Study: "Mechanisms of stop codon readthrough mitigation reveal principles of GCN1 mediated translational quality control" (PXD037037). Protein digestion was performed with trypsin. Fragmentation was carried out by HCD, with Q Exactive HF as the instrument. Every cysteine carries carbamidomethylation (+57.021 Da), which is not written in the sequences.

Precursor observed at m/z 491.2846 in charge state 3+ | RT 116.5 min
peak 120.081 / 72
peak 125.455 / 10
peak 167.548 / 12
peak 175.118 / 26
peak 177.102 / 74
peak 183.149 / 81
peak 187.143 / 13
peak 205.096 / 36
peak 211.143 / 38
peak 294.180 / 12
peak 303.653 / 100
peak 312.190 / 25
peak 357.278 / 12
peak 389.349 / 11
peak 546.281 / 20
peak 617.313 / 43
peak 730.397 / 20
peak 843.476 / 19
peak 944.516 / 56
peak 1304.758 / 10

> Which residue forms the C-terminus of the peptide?
It is arginine (R).

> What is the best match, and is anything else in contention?
GFLPITLIASFHR
Conf.: 0.99

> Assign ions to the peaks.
{"Imm-F": 120.081, "y1+": 175.118, "a2+": 177.102, "LP-CO internal": 183.149, "b2+": 205.096, "LP internal": 211.143, "PIT-H2O internal": 294.180, "PIT internal": 312.190, "y4+": 546.281, "y5+": 617.313, "y6+": 730.397, "y7+": 843.476}

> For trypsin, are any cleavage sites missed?
No missed sites.